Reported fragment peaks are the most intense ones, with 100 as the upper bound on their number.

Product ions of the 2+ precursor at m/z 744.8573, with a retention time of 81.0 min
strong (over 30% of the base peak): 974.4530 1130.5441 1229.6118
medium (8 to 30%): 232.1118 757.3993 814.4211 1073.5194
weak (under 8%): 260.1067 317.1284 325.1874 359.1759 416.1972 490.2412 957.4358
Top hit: C(cam)VVGVC(cam)GPGLWER [99%]
Theoretical neutral mass: 1487.7013 Da | Precursor error: -0.9 ppm | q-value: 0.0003 | Source protein: Extracellular superoxide dismutase [Cu-Zn] (SOD3, P08294) | Residues: 208-220 | Organism: Homo sapiens | Observed mass: 1487.700 Da | Peptide ends: one end was not made by the enzyme
Marked peaks: [(490.2412, "y3 +WER"), (757.3993, "y6 +PGL"), (814.4211, "y7 +G"), (974.4530, "y8 +C(cam)"), (1073.5194, "y9 +V"), (1130.5441, "y10 +G"), (1229.6118, "y11 +V"), (260.1067, "b2 +C(cam)V"), (359.1759, "b3 +V"), (416.1972, "b4 +G"), (232.1118, "a2"), (317.1284, "internal GVC(cam)"), (325.1874, "internal GPGL")]

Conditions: Taxon: Homo sapiens. The study asks whether the tumor extracellular matrix directly educates tumor-associated macrophage phenotypes in ovarian cancer omental metastasis. Patient metastatic tissues were decellularized, and their ECM composition was profiled by ECM-focused proteomics; these profiles were grouped into ECM composition groups and related to disease score and immune cell counts. Monocytes were then cultured on the decellularized tissues. Decellularized tissue sections; ECM enriched, solubilized in 8 M urea, reduced, alkylated, Lys-C and trypsin digested; label-free nanoUPLC-MS/MS (Orbitrap), Mascot search. Sample conditions: clinical group: ovarian cancer metastasis; extract: ECM enrichment, urea solubilization, trypsin digest. Digested with trypsin. Tandem mass spectra were obtained on Q Exactive.